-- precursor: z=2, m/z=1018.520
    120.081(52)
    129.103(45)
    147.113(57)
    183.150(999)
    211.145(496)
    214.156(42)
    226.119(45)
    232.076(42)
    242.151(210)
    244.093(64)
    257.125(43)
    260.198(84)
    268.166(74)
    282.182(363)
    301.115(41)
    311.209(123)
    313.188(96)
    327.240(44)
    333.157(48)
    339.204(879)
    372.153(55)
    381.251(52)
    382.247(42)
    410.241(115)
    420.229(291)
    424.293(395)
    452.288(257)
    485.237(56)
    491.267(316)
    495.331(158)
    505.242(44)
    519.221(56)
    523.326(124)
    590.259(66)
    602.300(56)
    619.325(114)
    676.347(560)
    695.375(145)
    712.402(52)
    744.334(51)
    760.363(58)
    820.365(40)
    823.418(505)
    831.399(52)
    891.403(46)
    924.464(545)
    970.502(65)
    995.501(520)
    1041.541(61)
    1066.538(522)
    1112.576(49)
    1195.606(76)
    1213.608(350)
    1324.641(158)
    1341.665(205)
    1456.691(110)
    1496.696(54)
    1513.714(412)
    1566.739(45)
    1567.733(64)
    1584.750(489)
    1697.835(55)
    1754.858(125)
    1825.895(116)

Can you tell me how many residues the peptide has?
20 residues in total.

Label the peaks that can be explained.
147.11: y1, 260.20: y2, 420.23: y3, 491.27: y4, 619.33: y5, 676.35: y6, 924.46: y8, 995.50: y9, 1066.54: y10, 1341.67: y12, 1456.69: y13, 1513.71: y14, 1584.75: y15, 1697.84: y16, 1754.86: y17, 1825.90: y18, 211.15: b2, 282.18: b3, 339.20: b4, 452.29: b5, 523.33: b6, 695.38: b8, 970.50: b10, 1041.54: b11, 1112.58: b12, 129.10: y1-H2O, 602.30: y5-NH3, 1324.64: y12-NH3, 1496.70: y14-NH3, 1566.74: y15-H2O, 1567.73: y15-NH3, 1195.61: b13-H2O, 183.15: a2, 311.21: a4, 424.29: a5, 495.33: a6, 232.08: internal AC[+57.0215], 242.15: internal IAG, 244.09: internal DQ, 257.13: internal GQA, 301.12: internal GDQ, 313.19: internal AGIA, 333.16: internal FGQ, 372.15: internal AGDQ, 120.08: immonium F

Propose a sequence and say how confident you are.
PIAGIAGDQFAATFGQAC[+57.0215]LK
Confidence: 99%
Alternative assignments: none found

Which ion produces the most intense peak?
m/z 183.150: a2, the first 2 residues (PI), charge 1+, minus CO.

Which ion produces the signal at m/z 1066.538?
Ion: y10. m/z: 1066.538. Corresponds to the last 10 residues (AATFGQACLK), charge 1+.

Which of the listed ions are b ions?
b2, b3, b4, b5, b6, b8, b10, b11 and b12.